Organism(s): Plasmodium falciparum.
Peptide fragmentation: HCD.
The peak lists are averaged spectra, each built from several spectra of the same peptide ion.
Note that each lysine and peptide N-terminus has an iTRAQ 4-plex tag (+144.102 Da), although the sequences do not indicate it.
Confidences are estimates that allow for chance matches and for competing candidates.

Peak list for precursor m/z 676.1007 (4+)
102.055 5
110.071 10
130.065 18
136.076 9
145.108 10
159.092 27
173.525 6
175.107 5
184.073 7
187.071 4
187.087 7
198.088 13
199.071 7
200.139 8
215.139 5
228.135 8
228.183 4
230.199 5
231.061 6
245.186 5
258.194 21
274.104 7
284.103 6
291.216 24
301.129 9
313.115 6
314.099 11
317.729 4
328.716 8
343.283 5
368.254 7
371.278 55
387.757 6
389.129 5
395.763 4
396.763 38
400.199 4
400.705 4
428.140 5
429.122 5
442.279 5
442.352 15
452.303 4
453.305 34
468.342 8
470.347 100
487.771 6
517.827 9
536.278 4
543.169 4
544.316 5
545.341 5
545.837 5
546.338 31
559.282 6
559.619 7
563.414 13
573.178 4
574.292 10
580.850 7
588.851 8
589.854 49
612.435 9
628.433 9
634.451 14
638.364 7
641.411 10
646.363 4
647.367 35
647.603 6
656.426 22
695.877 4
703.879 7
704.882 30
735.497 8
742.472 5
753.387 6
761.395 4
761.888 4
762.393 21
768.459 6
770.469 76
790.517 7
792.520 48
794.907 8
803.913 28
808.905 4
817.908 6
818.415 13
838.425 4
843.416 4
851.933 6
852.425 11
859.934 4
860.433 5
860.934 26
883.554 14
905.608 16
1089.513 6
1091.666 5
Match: LIVWNINT[+79.9663]DDDSGEIGTAKK
Estimated confidence: 0.70
Could also be: LIVWNINTDDDS[+79.9663]GEIGTAKK - 0.30
Ion assignments, assuming the first: 102.055 = Imm-E, 145.108 = tag ion, 159.092 = Imm-W, 187.071 = internal GE, 200.139 = internal NI-CO, 228.135 = internal NI, 230.199 = a1, 231.061 = internal DD, 258.194 = b1, 274.104 = internal SGE, 291.216 = y1, 301.129 = internal WN, 317.729 = y3²⁺, 343.283 = a2, 368.254 = y4²⁺, 371.278 = b2, 387.757 = y5-H2O²⁺, 389.129 = internal DSGE, 396.763 = y5²⁺, 400.199 = internal VWN, 442.352 = a3, 453.305 = y6²⁺, 470.347 = b3, 517.827 = y7²⁺, 546.338 = y8²⁺, 563.414 = y2, 580.850 = y9-H2O²⁺, 589.854 = y9²⁺, 628.433 = a4, 634.451 = y3, 638.364 = y10-H2O²⁺, 647.367 = y10²⁺, 656.426 = b4, 695.877 = y11-H2O²⁺, 704.882 = y11²⁺, 735.497 = y4, 742.472 = a5, 753.387 = y12-H2O²⁺, 762.393 = y12²⁺, 770.469 = b5, 792.520 = y5, 803.913 = y13-H3PO4²⁺, 860.934 = y14-H3PO4²⁺, 883.554 = b6, 905.608 = y6, 1091.666 = y8